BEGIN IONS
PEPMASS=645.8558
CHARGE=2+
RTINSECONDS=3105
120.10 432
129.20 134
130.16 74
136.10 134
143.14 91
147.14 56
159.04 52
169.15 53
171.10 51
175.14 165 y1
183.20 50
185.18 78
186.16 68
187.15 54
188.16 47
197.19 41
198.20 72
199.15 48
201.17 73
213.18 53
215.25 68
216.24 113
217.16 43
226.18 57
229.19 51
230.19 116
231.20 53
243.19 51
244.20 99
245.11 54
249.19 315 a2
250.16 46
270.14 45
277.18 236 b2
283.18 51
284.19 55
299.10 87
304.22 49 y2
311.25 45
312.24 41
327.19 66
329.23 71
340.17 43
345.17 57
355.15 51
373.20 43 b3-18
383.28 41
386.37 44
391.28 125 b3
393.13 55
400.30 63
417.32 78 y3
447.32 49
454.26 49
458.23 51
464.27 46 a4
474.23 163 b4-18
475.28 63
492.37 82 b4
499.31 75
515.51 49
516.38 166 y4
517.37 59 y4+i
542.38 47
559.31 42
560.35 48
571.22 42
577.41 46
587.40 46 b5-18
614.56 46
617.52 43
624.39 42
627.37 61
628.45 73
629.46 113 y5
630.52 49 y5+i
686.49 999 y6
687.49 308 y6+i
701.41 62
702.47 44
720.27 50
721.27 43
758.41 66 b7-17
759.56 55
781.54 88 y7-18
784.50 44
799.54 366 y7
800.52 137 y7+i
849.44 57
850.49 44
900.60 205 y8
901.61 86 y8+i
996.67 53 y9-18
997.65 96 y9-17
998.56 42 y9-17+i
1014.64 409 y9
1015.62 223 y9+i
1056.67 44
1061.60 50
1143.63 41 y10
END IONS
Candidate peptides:
1. FENTIGLVIER	99%
PTMs: none
Theoretical neutral mass: 1289.6980 Da
Error: -0.7 ppm
Cleavages seen: 10 of 10
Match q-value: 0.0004
Measured neutral mass: 1289.697 Da

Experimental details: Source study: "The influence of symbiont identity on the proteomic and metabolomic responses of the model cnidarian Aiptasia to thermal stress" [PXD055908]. Taxon: Exaiptasia diaphana. Conditions of this sample: material: host tissue fraction (symbionts removed). Protein digestion was performed with trypsin. The peptide ions were fragmented by HCD; the mass spectrometer was Orbitrap Fusion Lumos. Fragments were measured at unit resolution, so match them within 0.5 m/z.